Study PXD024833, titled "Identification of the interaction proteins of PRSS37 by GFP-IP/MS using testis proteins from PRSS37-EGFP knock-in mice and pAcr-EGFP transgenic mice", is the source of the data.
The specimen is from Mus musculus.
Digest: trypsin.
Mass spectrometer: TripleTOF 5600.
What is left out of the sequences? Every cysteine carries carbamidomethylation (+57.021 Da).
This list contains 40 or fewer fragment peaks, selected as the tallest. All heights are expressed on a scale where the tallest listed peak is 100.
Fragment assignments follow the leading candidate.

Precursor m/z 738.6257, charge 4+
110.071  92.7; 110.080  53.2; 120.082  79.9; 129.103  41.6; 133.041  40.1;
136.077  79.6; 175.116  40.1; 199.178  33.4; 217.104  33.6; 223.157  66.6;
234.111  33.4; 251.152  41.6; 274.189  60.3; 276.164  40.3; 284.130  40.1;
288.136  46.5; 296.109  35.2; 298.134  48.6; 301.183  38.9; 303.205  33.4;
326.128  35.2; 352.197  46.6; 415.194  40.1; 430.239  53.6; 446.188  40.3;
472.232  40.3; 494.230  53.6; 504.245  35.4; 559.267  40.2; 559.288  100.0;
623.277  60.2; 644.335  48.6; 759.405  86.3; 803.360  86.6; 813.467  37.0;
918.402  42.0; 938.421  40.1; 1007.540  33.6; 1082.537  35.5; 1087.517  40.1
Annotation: 175.116 y1, 276.164 y2, 494.230 y4, 623.277 y5, 938.421 y8, 251.152 b2, 352.197 b3, 1007.540 b19 2+, 430.239 y4-CH4SO, 223.157 a2, 110.071 Imm-H
Call: HLTTSITTLNHLHM(+15.99)LAGGVDSLEAM(+15.99)TR
Probability correct: 90%
PTMs: oxidation on M14 and oxidation on M25
Chemical formula: C124H207N37O42S2
Calculated mass: 2950.4641 Da
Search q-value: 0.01
Protein match: Vacuolar protein sorting-associated protein 53 homolog (Vps53, Q8CCB4)
Protein positions: 141-167
Protein's organism: Mus musculus
Stretches of unproven order: H1-L2, T4-V19, D20-L22, A24-M25